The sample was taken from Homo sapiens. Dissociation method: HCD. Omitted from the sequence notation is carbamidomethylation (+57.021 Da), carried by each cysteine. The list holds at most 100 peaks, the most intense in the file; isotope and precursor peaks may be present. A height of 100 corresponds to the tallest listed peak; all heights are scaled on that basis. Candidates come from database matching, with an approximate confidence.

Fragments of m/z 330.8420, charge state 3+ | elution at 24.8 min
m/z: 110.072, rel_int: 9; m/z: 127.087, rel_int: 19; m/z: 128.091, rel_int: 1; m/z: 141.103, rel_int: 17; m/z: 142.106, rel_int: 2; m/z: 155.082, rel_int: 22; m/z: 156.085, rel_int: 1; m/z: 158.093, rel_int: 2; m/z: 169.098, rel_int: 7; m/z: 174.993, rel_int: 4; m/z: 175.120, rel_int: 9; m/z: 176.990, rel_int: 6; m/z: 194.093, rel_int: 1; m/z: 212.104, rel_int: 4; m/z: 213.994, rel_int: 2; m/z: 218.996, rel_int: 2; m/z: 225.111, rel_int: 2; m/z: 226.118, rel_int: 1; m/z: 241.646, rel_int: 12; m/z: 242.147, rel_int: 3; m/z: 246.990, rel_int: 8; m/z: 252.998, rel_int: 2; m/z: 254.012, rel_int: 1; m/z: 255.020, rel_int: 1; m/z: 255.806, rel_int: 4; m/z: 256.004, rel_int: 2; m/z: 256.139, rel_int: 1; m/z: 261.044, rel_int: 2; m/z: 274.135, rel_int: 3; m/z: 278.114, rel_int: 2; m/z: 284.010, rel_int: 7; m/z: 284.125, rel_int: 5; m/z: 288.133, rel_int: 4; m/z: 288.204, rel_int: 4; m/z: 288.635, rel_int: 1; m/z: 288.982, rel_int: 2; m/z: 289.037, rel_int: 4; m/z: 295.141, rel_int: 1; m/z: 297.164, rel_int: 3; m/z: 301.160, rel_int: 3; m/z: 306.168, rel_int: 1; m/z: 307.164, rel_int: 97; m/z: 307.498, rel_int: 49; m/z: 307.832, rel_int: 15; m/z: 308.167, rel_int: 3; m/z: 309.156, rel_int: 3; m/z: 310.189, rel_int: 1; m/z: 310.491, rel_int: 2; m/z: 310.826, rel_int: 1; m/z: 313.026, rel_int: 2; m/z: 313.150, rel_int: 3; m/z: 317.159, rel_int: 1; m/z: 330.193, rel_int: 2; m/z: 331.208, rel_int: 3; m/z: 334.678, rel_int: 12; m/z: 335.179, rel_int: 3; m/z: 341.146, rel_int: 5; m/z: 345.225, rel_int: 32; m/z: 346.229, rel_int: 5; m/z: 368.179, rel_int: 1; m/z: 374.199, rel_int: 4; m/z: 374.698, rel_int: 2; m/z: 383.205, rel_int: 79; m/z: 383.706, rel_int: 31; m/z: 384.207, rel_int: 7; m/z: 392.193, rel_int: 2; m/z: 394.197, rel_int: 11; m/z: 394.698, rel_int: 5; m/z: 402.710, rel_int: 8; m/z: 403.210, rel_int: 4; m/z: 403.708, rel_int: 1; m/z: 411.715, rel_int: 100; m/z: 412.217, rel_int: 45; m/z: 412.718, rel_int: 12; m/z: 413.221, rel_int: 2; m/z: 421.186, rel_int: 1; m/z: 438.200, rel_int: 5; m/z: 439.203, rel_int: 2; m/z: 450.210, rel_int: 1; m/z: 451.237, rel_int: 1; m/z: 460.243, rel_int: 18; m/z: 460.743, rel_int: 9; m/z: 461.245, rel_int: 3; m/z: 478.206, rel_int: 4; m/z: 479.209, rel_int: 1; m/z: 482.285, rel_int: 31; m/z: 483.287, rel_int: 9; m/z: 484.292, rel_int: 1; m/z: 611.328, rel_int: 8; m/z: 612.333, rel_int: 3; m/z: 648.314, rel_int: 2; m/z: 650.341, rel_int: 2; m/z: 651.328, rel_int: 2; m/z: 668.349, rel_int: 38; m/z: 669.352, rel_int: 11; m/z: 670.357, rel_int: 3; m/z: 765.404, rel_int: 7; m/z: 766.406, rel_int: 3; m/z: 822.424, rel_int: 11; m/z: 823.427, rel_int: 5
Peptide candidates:
  APGPGEHGLR, 0.99
Modified residues: none; Calculated monoisotopic mass: 989.5043 Da; Error: -0.1 ppm; Bonds covered: 9 of 9; Protein match: ATPase SWSAP1 (SWSAP1, Q6NVH7); Residues: 172-181; Organism: Homo sapiens; Order not shown by the fragments: none
Assignments:
- 110.072: H immonium
- 127.087: PG-CO internal
- 128.091: PG-CO internal 13C
- 141.103: a2
- 142.106: a2 13C
- 155.082: PG internal
- 156.085: PG internal 13C
- 158.093: y1-NH3
- 169.098: b2
- 175.120: y1
- 212.104: GPG internal
- 226.118: b3
- 241.646: y4²⁺
- 242.147: y4²⁺ 13C
- 255.806: y7³⁺
- 256.139: y7³⁺ 13C
- 284.125: PGE internal
- 288.204: y2
- 297.164: y5-H2O²⁺
- 306.168: y5²⁺
- 307.164: y9³⁺
- 307.498: y9³⁺ 13C
- 307.832: y9³⁺ 13C2
- 308.167: y9³⁺ 13C3
- 309.156: PGPG internal
- 334.678: y6²⁺
- 335.179: y6²⁺ 13C
- 341.146: GPGE internal
- 345.225: y3
- 346.229: y3 13C
- 374.199: y7-H2O²⁺
- 374.698: y7-H2O²⁺ 13C
- 383.205: y7²⁺
- 383.706: y7²⁺ 13C
- 384.207: y7²⁺ 13C2
- 402.710: y8-H2O²⁺
- 403.210: y8-H2O²⁺ 13C
- 403.708: y8-H2O²⁺ 13C2
- 411.715: y8²⁺
- 412.217: y8²⁺ 13C
- 412.718: y8²⁺ 13C2
- 413.221: y8²⁺ 13C3
- 421.186: PGEH internal
- 438.200: PGPGE internal
- 439.203: PGPGE internal 13C
- 451.237: y9-H2O²⁺
- 460.243: y9²⁺
- 460.743: y9²⁺ 13C
- 461.245: y9²⁺ 13C2
- 478.206: PGEHG internal
- 479.209: PGEHG internal 13C
- 482.285: y4
- 483.287: y4 13C
- 484.292: y4 13C2
- 611.328: y5
- 612.333: y5 13C
- 650.341: y6-H2O
- 651.328: y6-NH3
- 668.349: y6
- 669.352: y6 13C
- 670.357: y6 13C2
- 765.404: y7
- 766.406: y7 13C
- 822.424: y8
- 823.427: y8 13C